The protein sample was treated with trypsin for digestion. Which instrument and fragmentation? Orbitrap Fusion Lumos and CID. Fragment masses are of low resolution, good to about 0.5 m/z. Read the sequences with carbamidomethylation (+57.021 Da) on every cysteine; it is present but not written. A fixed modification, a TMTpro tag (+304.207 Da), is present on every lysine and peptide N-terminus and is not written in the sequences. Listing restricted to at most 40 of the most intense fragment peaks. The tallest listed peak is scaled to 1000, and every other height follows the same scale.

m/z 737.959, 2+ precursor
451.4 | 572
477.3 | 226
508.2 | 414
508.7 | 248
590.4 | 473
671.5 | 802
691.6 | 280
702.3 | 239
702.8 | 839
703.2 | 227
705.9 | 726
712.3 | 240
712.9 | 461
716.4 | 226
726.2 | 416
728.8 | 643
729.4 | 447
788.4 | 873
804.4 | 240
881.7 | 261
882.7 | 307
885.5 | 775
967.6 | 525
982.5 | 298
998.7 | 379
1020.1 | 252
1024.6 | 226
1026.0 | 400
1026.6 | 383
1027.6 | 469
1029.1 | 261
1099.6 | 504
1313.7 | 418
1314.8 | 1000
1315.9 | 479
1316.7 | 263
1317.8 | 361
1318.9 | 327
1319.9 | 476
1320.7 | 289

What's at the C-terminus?
That is lysine (K).

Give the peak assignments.
451.4 y1 +K
671.5 y3 +YG
885.5 y5 +TL
998.7 y6 +I
1099.6 y7 +T
477.3 b2 +AT
590.4 b3 +I
691.6 b4 +T
804.4 b5 +L
967.6 b6 +Y
1024.6 b7 +G
728.8 prec-H2O++

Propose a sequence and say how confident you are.
  ATITLYGK 0.99

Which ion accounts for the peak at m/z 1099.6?
m/z 1099.6 is due to y7, that is, the last 7 residues (TITLYGK), charge 1+.

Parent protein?
Cell surface hyaluronidase CEMIP2 (CEMIP2, Q9UHN6), residues 200 to 207.

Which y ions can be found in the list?
y1, y3, y5, y6 and y7.